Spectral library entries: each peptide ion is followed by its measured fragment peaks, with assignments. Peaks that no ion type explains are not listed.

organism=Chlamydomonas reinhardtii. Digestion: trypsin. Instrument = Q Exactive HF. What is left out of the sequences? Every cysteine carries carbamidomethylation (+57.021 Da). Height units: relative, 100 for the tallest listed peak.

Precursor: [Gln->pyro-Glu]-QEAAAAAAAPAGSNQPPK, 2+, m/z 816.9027
226.155	1	y2-H2O
240.134	1	int. AAP
244.166	3	y2
285.156	2	int. AAAA
312.119	9	b3
341.218	14	y3
355.161	5	a4
383.156	28	b4
426.197	2	a5
436.186	1	b5-H2O
454.193	44	b5
525.231	43	b6
555.251	17	int. PAGSNQ
583.325	2	y5
596.268	27	b7
667.307	5	b8
727.369	6	y7
752.374	4	y17-H2O^2+
895.463	100	y9
966.499	37	y10
1037.537	28	y11
1108.568	25	y12
1179.611	10	y13
Confidence: very high, 99%

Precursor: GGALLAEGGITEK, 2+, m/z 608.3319
129.102	9	y1-H2O
147.113	3	y1
186.087	8	b3
271.176	8	a4
276.157	2	y2
299.171	10	b4
315.131	2	int. AEGG
377.203	15	y3
604.329	31	y6
733.371	40	y7
804.408	100	y8
917.494	63	y9
Confidence: very high, 99%

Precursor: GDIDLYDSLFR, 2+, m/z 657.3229
120.081	5	imm(F)
136.076	2	imm(Y)
173.056	1	b2
175.119	5	y1
201.123	4	int. SL
229.119	5	int. DI
258.142	3	a3
401.164	6	b4
522.303	35	y4
637.333	26	y5
800.390	100	y6
913.476	63	y7
1028.505	92	y8
Confidence: very high, 99%

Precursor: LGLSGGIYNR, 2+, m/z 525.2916
136.076	4	imm(Y)
173.129	2	int. LS-CO
175.121	5	y1
201.123	3	int. LS
258.145	2	int. GLS
315.167	2	int. GLSG
452.225	4	y3
460.233	3	y9-NH3^2+
622.321	8	y5
679.354	37	y6
766.381	100	y7
879.459	13	y8
919.461	22	y9-NH3
936.488	58	y9
Confidence: very high, 99%